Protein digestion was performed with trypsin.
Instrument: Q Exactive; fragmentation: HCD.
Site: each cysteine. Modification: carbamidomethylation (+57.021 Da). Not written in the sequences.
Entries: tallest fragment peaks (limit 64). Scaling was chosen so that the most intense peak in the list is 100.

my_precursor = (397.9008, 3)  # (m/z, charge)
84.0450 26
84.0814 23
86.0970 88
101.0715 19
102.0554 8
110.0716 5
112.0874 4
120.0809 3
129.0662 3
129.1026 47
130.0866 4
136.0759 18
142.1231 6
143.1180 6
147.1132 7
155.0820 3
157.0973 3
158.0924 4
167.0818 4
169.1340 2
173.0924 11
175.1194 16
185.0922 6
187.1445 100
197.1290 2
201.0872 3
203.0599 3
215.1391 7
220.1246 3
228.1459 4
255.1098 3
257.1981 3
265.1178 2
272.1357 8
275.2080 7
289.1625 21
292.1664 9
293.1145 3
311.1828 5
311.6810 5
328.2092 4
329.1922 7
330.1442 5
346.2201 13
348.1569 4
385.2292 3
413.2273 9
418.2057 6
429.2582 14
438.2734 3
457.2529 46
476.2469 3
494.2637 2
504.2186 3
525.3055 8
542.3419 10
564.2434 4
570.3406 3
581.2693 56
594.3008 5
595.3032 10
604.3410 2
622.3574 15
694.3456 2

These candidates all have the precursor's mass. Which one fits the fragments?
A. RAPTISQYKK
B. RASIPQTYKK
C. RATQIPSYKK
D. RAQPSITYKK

Pick C, RATQIPSYKK.

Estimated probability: 99%
Fragment matches: 84.0450 imm(Q-NH3), 84.0814 imm(K-NH3), 86.0970 imm(L/I), 101.0715 imm(Q), 112.0874 imm(R-NH3), 129.1026 y1-H2O, 130.0866 y1-NH3, 136.0759 imm(Y), 147.1132 y1, 220.1246 b4-H2O++, 228.1459 b2, 257.1981 y2-H2O, 275.2080 y2, 311.1828 b3-H2O, 311.6810 y5++, 329.1922 b3, 330.1442 int PSY-H2O, 348.1569 int PSY, 429.2582 a4, 438.2734 y3, 457.2529 b4, 525.3055 y4, 542.3419 a5, 570.3406 b5, 604.3410 y5-H2O, 622.3574 y5